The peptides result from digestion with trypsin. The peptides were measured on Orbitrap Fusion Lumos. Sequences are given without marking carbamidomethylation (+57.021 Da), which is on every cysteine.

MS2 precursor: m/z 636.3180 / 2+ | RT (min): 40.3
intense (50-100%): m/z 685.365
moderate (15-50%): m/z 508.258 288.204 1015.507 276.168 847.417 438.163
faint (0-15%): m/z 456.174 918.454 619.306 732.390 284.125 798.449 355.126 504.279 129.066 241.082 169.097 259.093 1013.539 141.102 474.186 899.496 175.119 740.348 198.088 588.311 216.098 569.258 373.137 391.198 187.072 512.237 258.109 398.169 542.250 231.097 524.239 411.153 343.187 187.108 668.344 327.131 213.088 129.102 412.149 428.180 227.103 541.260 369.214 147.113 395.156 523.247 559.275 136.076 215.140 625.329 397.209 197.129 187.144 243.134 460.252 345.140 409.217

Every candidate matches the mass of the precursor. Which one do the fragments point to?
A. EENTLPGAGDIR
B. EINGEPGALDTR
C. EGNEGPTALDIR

A - EENTLPGAGDIR. Matched b and y ions stand at 12 for A, 5 for B and 3 for C.

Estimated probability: 99%
Annotation:
ion	m/z
int GA	129.07
y1	175.12
int TL-CO	187.14
int TL-H2O	197.13
int NT-H2O	198.09
int TL	215.14
int NT	216.10
a2	231.10
b2-H2O	241.08
b2	259.09
y2	288.20
y7++	343.19
a3	345.14
b3-H2O	355.13
int TLPG	369.21
b3	373.14
int PGAGD	398.17
b4-H2O	456.17
y4	460.25
b4	474.19
b5-H2O	569.26
y6	588.31
y7-NH3	668.34
y7	685.37
y8	798.45
y9	899.50
y10	1013.54